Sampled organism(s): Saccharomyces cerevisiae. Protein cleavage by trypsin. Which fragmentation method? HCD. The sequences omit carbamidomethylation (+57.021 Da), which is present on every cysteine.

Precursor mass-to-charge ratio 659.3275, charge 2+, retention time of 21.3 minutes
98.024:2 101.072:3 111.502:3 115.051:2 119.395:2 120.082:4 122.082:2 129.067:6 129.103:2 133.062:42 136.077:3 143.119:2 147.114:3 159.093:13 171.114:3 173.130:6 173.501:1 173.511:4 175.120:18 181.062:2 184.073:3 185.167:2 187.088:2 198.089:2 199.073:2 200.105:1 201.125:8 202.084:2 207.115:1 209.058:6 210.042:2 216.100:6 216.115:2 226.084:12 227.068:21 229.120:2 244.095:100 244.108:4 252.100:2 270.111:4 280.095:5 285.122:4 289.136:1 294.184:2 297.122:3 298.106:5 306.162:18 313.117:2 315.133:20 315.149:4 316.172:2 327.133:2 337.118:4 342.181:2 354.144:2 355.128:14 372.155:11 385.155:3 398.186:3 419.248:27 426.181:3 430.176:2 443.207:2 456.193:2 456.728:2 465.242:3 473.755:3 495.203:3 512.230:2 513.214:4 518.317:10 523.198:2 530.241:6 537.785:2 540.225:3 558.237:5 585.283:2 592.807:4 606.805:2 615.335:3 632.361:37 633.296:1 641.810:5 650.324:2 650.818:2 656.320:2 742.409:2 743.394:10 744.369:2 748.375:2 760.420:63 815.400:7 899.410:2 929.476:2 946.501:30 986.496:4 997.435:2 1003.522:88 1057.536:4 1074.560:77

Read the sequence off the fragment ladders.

The precursor appears at m/z 659.3275 with charge 2+; its neutral mass is 1316.640 Da.

For the y series, read from the C-terminus and start from water plus a proton (19.018):
y1 175.120: +156.102 = R
y2 306.162: +131.042 = M
y3 419.248: +113.086 = L/I
y4 518.317: +99.069 = V
y5 632.361: +114.044 = N
y6 760.420: +128.059 = Q
y7 946.501: +186.081 = W
y8 1003.522: +57.021 = G
y9 1074.560: +71.038 = A
Gap between the last y ion and the whole peptide (MH+): 243.09 = possibly D + Q, or E + N, or G + W (order not shown)

In the b series, reading runs from the N-terminus and begins at a proton (1.007):
b2 244.095: +243.088 = possibly D + Q, or E + N, or G + W (order not shown)
b3 315.133: +71.038 = A
b4 372.155: +57.022 = G
b5 558.237: +186.082 = W
b? 899.410: +341.173 = a stretch of undetermined residues
MH+ - H2O - last b ion: 400.23 = a stretch of undetermined residues

Combined: [243.088 Da]AGWQNVLMR. These steps give only the mass of each gap. Leu and Ile weigh the same, so both are written L.

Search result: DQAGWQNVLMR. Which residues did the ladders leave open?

- DQ: calculated 243.086, observed 243.088
The whole peptide comes to 1316.630 Da, against 1316.640 measured.

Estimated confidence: 99%
Marked peaks: 101.072: imm. Q; 129.067: internal AG; 159.093: imm. W; 175.120: y1; 200.105: internal QA; 216.100: a2; 216.115: internal GW-CO; 226.084: b2-H2O; 227.068: b2-NH3; 244.095: b2; 244.108: internal GW; 289.136: y2-NH3; 297.122: b3-H2O; 298.106: b3-NH3; 306.162: y2; 315.133: b3; 315.149: internal WQ; 342.181: internal QNV; 354.144: b4-H2O; 355.128: b4-NH3; 372.155: b4; 419.248: y3; 443.207: internal QAGW; 465.242: y7-NH3++; 473.755: y7++; 518.317: y4; 530.241: a5; 537.785: y9++; 540.225: b5-H2O; 558.237: b5; 615.335: y5-NH3; 632.361: y5; 650.324: precursor-H2O++; 650.818: precursor-NH3++; 743.394: y6-NH3; 760.420: y6; 899.410: b8; 929.476: y7-NH3; 946.501: y7; 986.496: y8-NH3; 1003.522: y8; 1057.536: y9-NH3; 1074.560: y9